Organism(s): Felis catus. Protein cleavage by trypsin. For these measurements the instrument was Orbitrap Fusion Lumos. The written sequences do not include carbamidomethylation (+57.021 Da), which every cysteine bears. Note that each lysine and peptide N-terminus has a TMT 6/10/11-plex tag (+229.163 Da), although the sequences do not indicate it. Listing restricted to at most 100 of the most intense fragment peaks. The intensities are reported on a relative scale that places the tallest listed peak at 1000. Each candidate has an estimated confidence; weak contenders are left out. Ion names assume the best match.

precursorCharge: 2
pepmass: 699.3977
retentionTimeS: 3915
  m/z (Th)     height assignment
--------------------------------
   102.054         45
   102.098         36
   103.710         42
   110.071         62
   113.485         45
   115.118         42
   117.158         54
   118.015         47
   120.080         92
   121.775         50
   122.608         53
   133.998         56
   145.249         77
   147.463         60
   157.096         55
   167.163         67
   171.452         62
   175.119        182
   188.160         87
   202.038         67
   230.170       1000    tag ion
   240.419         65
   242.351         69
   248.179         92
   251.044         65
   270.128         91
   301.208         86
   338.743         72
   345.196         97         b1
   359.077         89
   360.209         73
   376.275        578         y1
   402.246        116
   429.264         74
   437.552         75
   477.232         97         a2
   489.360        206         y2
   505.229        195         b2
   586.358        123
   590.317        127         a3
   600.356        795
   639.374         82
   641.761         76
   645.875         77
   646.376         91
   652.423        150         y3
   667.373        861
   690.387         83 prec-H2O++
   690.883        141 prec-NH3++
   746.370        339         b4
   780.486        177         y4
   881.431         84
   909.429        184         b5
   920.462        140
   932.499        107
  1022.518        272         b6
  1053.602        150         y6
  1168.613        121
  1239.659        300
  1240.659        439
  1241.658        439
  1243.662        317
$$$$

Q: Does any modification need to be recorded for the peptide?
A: No modification to report.

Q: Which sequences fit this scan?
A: DCIQYIK (99%)

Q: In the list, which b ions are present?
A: b1, b2, b4, b5 and b6.

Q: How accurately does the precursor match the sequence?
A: Theoretical m/z 699.3968; mass error +1.3 ppm.

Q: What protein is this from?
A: Structural maintenance of chromosomes protein (SMC1A, A0ABI7W7H7), residues 583 to 589.